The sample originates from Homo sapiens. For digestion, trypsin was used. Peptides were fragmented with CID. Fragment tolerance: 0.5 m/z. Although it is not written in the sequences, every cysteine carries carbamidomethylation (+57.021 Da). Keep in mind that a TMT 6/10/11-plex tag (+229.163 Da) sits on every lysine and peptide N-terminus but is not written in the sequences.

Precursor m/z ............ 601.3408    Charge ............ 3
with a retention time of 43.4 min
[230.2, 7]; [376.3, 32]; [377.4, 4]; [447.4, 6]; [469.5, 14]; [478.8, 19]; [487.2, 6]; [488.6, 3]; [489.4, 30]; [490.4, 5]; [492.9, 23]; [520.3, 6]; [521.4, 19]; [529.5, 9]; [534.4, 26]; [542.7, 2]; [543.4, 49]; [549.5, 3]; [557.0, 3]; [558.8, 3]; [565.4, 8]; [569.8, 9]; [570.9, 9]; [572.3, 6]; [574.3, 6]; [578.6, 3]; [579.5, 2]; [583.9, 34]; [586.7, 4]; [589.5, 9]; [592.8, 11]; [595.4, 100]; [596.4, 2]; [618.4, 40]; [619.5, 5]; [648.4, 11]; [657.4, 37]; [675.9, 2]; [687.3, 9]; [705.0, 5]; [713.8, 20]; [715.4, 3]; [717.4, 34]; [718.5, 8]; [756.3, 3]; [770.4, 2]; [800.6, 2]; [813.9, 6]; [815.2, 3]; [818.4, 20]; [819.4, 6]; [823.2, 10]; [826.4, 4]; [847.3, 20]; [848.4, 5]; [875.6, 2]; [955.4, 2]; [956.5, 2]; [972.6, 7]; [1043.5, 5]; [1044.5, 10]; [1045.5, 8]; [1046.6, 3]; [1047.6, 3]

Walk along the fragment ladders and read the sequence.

The neutral mass calculated from the precursor m/z 601.3408 and charge 3+ is 1801.001 Da.

y ladder (C-terminus first), start = water + proton (19.018):
y1 376.3: +357.3 = K(+229.16)
y2 489.4: +113.1 = L/I
y3 618.4: +129.0 = E
y4 717.4: +99.0 = V
y5 818.4: +101.0 = T
y6 955.4: +137.0 = H
From the last y ion up to MH+: 846.6 = a gap, left open

b-ion series, N-terminus onward, starting at 1.007 (a proton):
b ion 574.3: +573.3 = a gap, left open
b ion 687.3: +113.0 = L/I
b ion 847.3: +160.0 = C(+57.02)

That gives <gap 573.3>LCHTVELK; these steps do not settle the rest. L is written for L/I.

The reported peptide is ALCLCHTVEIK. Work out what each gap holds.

573.3 Da is [TMT6plex]-ALC[Carbamidomethyl], whose residues add up to 573.315.
Its calculated mass is 1801.000 Da, and the precursor gives 1801.001.

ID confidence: very high, 99%
Assignments:
- 376.3: y1
- 377.4: y1 isotope
- 478.8: y6 2+
- 489.4: y2
- 490.4: y2 isotope
- 492.9: b6 2+
- 534.4: b7-H2O 2+
- 543.4: b7 2+
- 574.3: b3
- 583.9: b8-H2O 2+
- 592.8: b8 2+
- 595.4: parent-H2O 3+
- 618.4: y3
- 619.5: y3 isotope
- 648.4: b9-H2O 2+
- 657.4: b9 2+
- 687.3: b4
- 713.8: b10 2+
- 717.4: y4
- 718.5: y4 isotope
- 818.4: y5
- 819.4: y5 isotope
- 847.3: b5
- 848.4: b5 isotope
- 955.4: y6